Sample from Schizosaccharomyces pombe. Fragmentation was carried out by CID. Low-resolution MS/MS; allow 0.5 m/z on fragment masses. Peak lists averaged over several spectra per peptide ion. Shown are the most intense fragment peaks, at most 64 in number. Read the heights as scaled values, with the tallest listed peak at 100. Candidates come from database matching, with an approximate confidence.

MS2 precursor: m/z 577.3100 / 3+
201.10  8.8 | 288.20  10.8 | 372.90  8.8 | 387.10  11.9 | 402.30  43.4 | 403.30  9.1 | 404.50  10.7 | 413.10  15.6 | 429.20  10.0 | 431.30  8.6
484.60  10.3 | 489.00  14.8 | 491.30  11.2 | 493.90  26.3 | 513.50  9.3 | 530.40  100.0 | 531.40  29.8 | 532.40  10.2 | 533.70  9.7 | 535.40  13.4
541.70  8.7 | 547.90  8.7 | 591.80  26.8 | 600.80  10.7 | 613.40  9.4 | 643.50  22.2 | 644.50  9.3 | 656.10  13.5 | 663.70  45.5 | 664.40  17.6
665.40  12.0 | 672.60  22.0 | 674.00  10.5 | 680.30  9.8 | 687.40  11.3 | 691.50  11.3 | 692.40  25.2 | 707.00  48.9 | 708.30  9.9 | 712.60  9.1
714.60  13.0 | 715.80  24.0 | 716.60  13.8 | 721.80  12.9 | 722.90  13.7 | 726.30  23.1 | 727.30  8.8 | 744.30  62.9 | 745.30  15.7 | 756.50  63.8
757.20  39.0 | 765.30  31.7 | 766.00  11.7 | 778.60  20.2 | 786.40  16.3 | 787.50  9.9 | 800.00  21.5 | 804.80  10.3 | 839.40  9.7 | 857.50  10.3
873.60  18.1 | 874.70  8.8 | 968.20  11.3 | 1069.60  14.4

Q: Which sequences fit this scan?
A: {"LSVSPEMLETLQNLR": "99%"}

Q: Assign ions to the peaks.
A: 201.10 b2; 288.20 y2; 372.90 b7^2+ or y6^2+; 387.10 b4; 402.30 y3; 403.30 y3 iso1; 493.90 y8^2+ or b9^2+; 530.40 y4; 531.40 y4 iso1; 600.80 b11^2+; 613.40 b6; 643.50 y5; 644.50 y5 iso1; 656.10 b12-18^2+; 672.60 y11^2+; 707.00 y12-18^2+; 715.80 y12^2+; 744.30 b7 or y6; 756.50 y13-18^2+; 765.30 y13^2+; 778.60 b14^2+; 857.50 b8; 873.60 y7; 874.70 y7 iso1

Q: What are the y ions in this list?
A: y2, y3, y4, y5, y7, y11, y12 and y13.

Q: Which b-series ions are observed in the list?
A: b2, b4, b6, b8, b11 and b14.